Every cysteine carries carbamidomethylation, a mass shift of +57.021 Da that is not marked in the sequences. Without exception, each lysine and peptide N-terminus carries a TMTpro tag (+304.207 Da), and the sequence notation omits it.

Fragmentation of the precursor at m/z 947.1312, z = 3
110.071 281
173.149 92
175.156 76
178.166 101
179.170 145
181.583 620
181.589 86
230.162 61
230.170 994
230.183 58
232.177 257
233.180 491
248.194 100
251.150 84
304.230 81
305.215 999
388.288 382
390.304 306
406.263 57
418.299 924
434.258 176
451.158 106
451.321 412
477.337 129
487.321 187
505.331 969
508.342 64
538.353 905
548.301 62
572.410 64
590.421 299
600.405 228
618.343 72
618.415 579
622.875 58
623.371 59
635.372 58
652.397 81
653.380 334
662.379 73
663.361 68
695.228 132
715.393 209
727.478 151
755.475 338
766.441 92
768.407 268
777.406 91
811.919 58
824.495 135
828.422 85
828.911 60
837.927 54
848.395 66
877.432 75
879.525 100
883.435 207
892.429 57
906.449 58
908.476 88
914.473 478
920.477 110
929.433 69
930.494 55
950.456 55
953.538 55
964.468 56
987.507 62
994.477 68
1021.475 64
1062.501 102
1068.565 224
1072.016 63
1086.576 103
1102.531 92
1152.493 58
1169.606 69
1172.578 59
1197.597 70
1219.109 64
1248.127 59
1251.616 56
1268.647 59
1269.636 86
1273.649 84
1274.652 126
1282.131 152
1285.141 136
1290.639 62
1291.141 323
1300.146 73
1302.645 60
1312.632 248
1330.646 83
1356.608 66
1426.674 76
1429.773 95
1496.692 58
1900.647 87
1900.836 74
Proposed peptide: LSIHS[+79.9663]EDEDNKDDDSK
Certainty: 0.99
PTMs: phosphorylation on S5 | Elemental formula: C97[13C]21H191N24[15N]6O47P | Mass error: -0.9 ppm | Intensity explained: 56% | Backbone bonds with an ion: 10 of 15 | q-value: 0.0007 | Protein match: Helicase ATP-binding domain-containing protein (PF3D7_1302500, Q8IET9) | Position in protein: 883-898 | Taxon: Plasmodium falciparum | Precursor neutral mass: 2838.372 Da | Residues whose order the peaks leave open: S5-D9, N10-K11
Fragment assignments: Imm-H at 110.071, internal-IH at 251.150, tag ion at 305.215, a1 at 390.304, b1 at 418.299, y1 at 451.321, a2 at 477.337, b2-H2O at 487.321, b2 at 505.331, y2 at 538.353, a3 at 590.421, b3-H2O at 600.405, b3 at 618.415, y3-H2O at 635.372, y3 at 653.380, internal-DNK at 662.379, internal-KDD at 663.361, y7++ at 715.393, a4 at 727.478, b4 at 755.475, y4 at 768.407, internal-DNKD at 777.406, b5-H3PO4 at 824.495, y9-H2O++ at 828.422, y9-NH3++ at 828.911, y5 at 883.435, prec-H3PO4+++ at 914.473, y11-H2O++ at 950.456, b6-H3PO4 at 953.538, b12-H3PO4++ at 987.507, y13-H3PO4++ at 1062.501, b7-H3PO4 at 1068.565, b14-H3PO4++ at 1102.531, b9-H3PO4 at 1312.632, b10-H3PO4 at 1426.674, y7 at 1429.773

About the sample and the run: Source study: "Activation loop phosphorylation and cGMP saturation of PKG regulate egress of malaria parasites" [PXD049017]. Material from Plasmodium falciparum 3D7 was analysed. Sample details: strain: 3D7; material: schizonts; treatment: compound 2 for 2 h then washout for 15 min; extract: phosphopeptides (SMOAC TiO2 and Fe-NTA), high pH reversed-phase fraction; tmt mix: PKG-GFP control, pkg T695A and pkg T695E lines (rapamycin treated), 3 biological x 2 technical replicates; fraction: 4. Protein cleavage by trypsin. Note that the data were acquired on Orbitrap Eclipse with HCD fragmentation.